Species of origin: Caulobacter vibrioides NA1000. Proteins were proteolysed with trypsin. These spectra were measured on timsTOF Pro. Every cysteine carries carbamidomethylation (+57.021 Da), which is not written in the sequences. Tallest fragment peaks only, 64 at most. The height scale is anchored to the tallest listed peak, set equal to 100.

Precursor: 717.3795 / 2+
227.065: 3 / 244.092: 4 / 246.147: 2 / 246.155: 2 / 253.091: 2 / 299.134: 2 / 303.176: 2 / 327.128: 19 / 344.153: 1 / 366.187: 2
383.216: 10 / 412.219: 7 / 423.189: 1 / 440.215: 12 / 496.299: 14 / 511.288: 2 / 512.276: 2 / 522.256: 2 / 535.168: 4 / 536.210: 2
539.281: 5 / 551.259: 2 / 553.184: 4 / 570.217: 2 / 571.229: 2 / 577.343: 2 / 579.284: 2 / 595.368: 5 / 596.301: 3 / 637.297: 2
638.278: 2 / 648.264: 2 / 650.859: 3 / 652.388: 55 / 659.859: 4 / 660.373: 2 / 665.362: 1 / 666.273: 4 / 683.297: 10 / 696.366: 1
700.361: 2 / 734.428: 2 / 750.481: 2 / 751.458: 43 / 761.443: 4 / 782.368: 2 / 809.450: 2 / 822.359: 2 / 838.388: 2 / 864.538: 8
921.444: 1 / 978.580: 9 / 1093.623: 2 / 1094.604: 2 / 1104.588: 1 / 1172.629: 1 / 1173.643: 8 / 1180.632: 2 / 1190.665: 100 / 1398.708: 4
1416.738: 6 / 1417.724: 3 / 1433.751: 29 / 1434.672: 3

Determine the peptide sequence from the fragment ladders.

The precursor sits at m/z 717.3795 with charge 2+, so the neutral mass is 1432.744 Da.

The y-ion series, read from the C-terminus, with a start of 19.018 (water plus a proton):
y2 246.155: +227.137 = perhaps A + R, or L/I + N, or Q + V (order unknown)
y3 383.216: +137.061 = H
y4 496.299: +113.083 = L/I
y5 595.368: +99.069 = V
y6 652.388: +57.020 = G
y7 751.458: +99.070 = V
y8 864.538: +113.080 = L/I
y9 978.580: +114.042 = N
y10 1093.623: +115.043 = D
y11 1190.665: +97.042 = P
Remaining mass between the last y ion and MH+: 243.09 = perhaps D + Q, or E + N, or G + W (order unknown)

b-ion ladder, read starting at the N-terminus, from a single proton (1.007):
b2 244.092: +243.085 = perhaps D + Q, or E + N, or G + W (order unknown)
b 570.217: +326.125 = a mass that would fit Y + Y
b 683.297: +113.080 = L/I
b 782.368: +99.071 = V

These singly charged ions give only part of the sequence: <243.085>PDNLVGVLH<227.137>. Read L as L or I.

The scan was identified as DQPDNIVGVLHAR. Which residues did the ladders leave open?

243.085 Da is DQ, whose residues add up to 243.086.
227.137 Da is AR, whose residues add up to 227.138.
Its calculated mass is 1432.742 Da, and the precursor gives 1432.744.

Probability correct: 0.99
Ion assignments: 227.065 b2-NH3, 244.092 b2, 246.155 y2, 327.128 int PDN, 366.187 y3-NH3, 383.216 y3, 440.215 int PDNI, 496.299 y4, 539.281 int PDNIV, 553.184 b5-NH3, 570.217 b5, 595.368 y5, 596.301 int PDNIVG, 650.859 y12-H2O++, 652.388 y6, 659.859 y12++, 666.273 b6-NH3, 683.297 b6, 734.428 y7-NH3, 751.458 y7, 782.368 b7, 822.359 b8-NH3, 864.538 y8, 921.444 b9-NH3, 978.580 y9, 1093.623 y10, 1173.643 y11-NH3, 1190.665 y11, 1433.751 prec